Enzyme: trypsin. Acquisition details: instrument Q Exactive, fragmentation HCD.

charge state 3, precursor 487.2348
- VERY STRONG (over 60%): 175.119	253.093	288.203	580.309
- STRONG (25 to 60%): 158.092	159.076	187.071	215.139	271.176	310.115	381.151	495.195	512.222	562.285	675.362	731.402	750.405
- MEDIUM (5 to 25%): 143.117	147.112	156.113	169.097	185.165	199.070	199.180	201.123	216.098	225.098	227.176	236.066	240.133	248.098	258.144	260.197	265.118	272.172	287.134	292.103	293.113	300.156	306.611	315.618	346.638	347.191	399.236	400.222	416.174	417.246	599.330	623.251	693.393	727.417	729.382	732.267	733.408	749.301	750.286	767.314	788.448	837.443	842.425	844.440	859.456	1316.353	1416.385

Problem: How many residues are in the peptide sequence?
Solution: Residues: 13.

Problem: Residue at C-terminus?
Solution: Arginine, i.e. R.

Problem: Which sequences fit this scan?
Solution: DHGANQSGIYELR [99%]

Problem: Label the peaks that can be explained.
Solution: y1+ (175.119), y2+ (288.203), y3+ (417.246), y4+ (580.309), y5+ (693.393), y7+ (837.443), b2+ (253.093), b3+ (310.115), b4+ (381.151), b5+ (495.195), b5++ (248.098), b6+ (623.251), y1-NH3+ (158.092), y2-NH3+ (271.176), y3-H2O+ (399.236), y3-NH3+ (400.222), b3-H2O+ (292.103), b7-H2O++ (346.638), b8-H2O+ (749.301), b8-NH3+ (750.286), a2+ (225.098), int QS (216.098), int SGI-H2O (240.133), int SGI (258.144), int YE-CO (265.118), int YE (293.113)

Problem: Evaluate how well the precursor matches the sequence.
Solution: Error in ppm: -1.8 (calculated m/z 487.2357).

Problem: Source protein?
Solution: Ubiquitin carboxyl-terminal hydrolase (MMYC01_206387, A0A175W0G6), residues 457 to 469.

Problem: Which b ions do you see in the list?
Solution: b2, b3, b4, b5 and b6.